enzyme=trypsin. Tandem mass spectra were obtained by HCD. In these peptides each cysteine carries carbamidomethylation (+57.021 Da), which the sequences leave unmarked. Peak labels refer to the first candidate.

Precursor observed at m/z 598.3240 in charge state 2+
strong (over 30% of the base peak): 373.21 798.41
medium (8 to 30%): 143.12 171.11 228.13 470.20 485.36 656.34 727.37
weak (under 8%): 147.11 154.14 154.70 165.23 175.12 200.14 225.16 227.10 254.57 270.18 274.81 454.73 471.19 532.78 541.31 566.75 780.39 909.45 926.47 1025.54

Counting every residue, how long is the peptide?
12 amino acid residues.

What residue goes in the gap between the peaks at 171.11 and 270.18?
gap=99.07; residue=valine (V); residue mass=99.07

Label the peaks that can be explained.
143.12 a2
147.11 y1
171.11 b2
200.14 int. VQ-CO
228.13 int. VQ
270.18 b3
454.73 y9-H2O++
541.31 y5
656.34 y6
727.37 y7
780.39 y8-H2O
798.41 y8
909.45 y9-NH3
926.47 y9
1025.54 y10

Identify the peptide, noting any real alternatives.
AVVQAAN[Deamidated]GHTVK
Probability correct: 98%